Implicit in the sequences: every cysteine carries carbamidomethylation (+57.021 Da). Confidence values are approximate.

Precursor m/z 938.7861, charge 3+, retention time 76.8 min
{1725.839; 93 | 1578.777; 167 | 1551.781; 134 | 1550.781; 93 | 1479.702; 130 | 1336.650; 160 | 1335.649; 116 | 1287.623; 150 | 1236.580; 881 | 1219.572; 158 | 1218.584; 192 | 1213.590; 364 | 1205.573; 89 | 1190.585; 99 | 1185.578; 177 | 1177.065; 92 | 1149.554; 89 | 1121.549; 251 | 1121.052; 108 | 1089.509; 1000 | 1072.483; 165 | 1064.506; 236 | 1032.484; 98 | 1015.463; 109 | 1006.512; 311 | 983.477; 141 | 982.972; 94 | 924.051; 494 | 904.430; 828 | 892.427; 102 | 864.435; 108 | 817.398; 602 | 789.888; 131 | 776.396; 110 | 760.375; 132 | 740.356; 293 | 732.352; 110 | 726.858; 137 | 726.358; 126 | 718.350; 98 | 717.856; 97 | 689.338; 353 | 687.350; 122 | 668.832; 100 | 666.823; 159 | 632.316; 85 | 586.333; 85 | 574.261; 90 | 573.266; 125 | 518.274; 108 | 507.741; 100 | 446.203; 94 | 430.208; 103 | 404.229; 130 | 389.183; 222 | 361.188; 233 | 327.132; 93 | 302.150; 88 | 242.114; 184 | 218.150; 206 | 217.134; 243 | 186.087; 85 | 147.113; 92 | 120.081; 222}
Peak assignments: none made
Best match: no reliable match

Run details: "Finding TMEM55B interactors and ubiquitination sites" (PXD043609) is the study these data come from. Organism of origin: Homo sapiens. Sample conditions: strain: U2OS; material: cells; genotype: overexpression of TMEM55B-GFP; extract: GFP immunoprecipitation, gel bands. Cleaved with trypsin. Instrument used: Orbitrap Fusion Lumos. Fragmentation used: HCD.